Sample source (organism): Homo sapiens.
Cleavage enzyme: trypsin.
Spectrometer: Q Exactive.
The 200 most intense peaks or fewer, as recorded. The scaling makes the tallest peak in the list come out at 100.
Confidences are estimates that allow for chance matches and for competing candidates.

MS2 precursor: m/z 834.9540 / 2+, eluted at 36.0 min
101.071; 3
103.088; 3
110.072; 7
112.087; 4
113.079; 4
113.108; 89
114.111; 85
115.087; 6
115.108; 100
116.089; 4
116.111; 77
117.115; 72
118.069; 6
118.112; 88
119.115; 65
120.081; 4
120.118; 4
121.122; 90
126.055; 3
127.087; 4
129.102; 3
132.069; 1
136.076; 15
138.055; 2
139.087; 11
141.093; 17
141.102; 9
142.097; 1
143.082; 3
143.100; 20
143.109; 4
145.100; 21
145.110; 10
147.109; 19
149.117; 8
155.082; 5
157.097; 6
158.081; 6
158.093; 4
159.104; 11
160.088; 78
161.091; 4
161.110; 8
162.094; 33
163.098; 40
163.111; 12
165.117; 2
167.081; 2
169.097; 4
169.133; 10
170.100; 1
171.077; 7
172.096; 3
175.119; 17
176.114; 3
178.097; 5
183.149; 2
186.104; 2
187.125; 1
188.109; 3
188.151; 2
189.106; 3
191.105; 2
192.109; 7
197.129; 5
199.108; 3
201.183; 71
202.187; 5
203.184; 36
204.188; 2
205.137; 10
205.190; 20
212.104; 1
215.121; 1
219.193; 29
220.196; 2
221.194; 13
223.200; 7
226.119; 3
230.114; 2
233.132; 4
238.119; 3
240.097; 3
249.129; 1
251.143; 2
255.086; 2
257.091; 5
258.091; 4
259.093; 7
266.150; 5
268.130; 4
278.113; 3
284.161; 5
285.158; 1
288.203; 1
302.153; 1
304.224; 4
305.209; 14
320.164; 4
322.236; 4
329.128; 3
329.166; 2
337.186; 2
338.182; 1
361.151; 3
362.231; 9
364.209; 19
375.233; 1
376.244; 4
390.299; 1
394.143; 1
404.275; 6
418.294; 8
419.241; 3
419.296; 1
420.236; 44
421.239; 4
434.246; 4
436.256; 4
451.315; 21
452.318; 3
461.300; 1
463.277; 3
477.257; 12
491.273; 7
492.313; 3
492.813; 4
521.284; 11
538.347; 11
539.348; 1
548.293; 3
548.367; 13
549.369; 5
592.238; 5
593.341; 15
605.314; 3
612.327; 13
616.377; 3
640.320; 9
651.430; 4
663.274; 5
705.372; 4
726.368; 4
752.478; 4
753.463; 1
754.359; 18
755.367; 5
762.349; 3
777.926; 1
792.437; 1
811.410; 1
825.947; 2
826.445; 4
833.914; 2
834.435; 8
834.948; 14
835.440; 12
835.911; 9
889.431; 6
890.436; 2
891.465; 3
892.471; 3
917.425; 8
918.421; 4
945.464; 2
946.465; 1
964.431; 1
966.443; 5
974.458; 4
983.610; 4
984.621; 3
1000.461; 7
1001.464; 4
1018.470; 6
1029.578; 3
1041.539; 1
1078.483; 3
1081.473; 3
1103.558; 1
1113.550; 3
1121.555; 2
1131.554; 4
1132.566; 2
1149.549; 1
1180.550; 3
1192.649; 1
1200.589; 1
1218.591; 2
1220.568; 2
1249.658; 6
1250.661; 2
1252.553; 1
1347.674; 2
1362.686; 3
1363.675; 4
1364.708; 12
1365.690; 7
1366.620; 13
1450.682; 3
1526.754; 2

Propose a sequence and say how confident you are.
[iTRAQ8plex]-DGYNYTLSK[iTRAQ8plex] - 99%

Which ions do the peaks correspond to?
y1 (451.315) | y2 (538.347) | y3 (651.430) | y4 (752.478) | y6 (1029.578) | y7 (1192.649) | y8 (1249.658) | b1 (420.236) | b2 (477.257) | b3 (640.320) | b4 (754.359) | b5 (917.425) | b6 (1018.470) | b7 (1131.554) | b8 (1218.591) | b6-H2O (1000.461) | b7-H2O (1113.550) | a3 (612.327) | a4 (726.368) | a5 (889.431) | a7 (1103.558) | prec-H2O²⁺ (825.947) | prec-NH3²⁺ (826.445) | prec²⁺ (834.948) | immonium Y (136.076) | tag ion (305.209) | reporter ion (113.108) | reporter ion (114.111) | reporter ion (115.108) | reporter ion (116.111) | reporter ion (117.115) | reporter ion (118.112) | reporter ion (119.115) | reporter ion (120.118) | reporter ion (121.122) | b1+i (421.239) | y1+i (452.318) | y2+i (539.348) | b4+i (755.367) | a5+i (890.436) | b5+i (918.421) | b6-H2O+i (1001.464) | b7+i (1132.566) | y8+i (1250.661)
Likely interfering peptide: [iTRAQ8plex]-GEVDEEDAALYR, charge 2, m/z 835.91; its peaks: y1 (175.119) | y2 (338.182) | b2 (491.273) | b4 (705.372) | y8 (966.443) | b7 (1078.483) | y9 (1081.473)